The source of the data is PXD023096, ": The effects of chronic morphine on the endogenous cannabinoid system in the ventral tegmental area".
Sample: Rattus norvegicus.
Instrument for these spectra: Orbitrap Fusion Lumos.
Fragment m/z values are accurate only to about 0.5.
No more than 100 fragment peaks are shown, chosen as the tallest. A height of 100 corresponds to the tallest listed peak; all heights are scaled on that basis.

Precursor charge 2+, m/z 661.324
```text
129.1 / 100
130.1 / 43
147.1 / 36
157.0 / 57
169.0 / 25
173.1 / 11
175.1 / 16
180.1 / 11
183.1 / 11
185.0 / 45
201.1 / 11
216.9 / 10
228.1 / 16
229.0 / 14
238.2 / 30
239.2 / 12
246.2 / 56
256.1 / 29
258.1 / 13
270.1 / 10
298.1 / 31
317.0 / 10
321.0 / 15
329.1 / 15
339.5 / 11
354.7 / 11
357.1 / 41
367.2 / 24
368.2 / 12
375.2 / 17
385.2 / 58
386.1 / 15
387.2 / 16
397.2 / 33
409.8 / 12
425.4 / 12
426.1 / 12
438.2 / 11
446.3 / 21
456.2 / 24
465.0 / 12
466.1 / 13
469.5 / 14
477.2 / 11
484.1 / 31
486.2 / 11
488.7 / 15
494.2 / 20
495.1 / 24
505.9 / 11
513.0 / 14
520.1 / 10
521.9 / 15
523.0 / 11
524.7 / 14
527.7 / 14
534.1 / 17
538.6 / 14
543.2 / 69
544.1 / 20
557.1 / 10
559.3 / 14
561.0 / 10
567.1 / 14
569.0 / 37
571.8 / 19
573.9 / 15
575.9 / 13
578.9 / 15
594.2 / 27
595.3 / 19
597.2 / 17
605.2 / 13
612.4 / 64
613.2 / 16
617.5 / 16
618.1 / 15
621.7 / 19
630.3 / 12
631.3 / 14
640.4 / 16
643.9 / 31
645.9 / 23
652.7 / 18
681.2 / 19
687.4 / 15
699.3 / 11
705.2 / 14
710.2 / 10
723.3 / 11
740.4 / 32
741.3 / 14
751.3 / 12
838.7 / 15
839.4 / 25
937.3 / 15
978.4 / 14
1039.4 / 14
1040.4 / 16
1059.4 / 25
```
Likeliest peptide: SPAEVKS(+79.97)PAEVK
Probability correct: 0.99
Calculated mass: 1320.6326 Da | Matched intensity: 39% | Backbone bonds with an ion: 9 of 11 | From protein: Neurofilament heavy polypeptide (Nefh, P16884) | Protein's organism: Rattus norvegicus | Precursor neutral mass: 1320.633 Da | Stretches of unproven order: S1-P2, K6-S7
Fragment annotation: 129.1 [y1-H2O] | 147.1 [y1] | 157.0 [a2] | 185.0 [b2] | 228.1 [a3 or y2-H2O] | 246.2 [y2] | 256.1 [b3] | 357.1 [a4 or y3-H2O] | 367.2 [b4-H2O] | 375.2 [y3] | 385.2 [b4] | 386.1 [b4 isotope] | 446.3 [y4] | 456.2 [a5] | 484.1 [b5] | 543.2 [y5] | 544.1 [y5 isotope] | 681.2 [b7-H3PO4] | 740.4 [y7-H3PO4] | 741.3 [y7-H3PO4 isotope] | 839.4 [y8-H3PO4] | 978.4 [b10-H3PO4] | 1059.4 [b10-NH3]